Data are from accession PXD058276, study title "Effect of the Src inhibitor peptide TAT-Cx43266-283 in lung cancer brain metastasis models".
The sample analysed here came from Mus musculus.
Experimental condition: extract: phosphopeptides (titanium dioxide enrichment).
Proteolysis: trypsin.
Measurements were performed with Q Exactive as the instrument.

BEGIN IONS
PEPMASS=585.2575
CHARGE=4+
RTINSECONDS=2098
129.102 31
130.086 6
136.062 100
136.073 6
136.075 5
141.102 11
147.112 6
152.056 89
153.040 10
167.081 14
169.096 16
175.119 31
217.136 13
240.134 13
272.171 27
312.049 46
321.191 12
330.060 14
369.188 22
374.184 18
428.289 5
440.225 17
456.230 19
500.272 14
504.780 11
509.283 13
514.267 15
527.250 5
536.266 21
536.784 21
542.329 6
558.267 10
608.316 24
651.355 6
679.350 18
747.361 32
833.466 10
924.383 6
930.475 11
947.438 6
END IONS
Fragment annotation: y1 +R (175.119), y4 +SGH (456.230), y7 +PGH (747.361), y7 2+ (374.184), y9 +AE (947.438), y11 2+ +PA (558.267), b3 +RPD (369.188), b4 +A (440.225), b6 +PA (608.316), b7 +A (679.350), a7 (651.355), int(APA) (240.134)
Rank 1: RPDAPAAS[Phospho]LS[Phospho]PPAAEPGHSGHR, probability 0.90
Mods: phosphorylation on S8 and phosphorylation on S10 | Chemical formula: C92H146N32O36P2 | Precursor mass error: -1.9 ppm | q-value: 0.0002 | Source protein: Smad nuclear-interacting protein 1 (Snip1, Q8BIZ6) | Taxon: Mus musculus | Observed mass: 2337.001 Da | Stretches of unproven order: R1-D3, P5-A6, S8-P11, P12-A13, A14-E15, P16-H18, S19-H21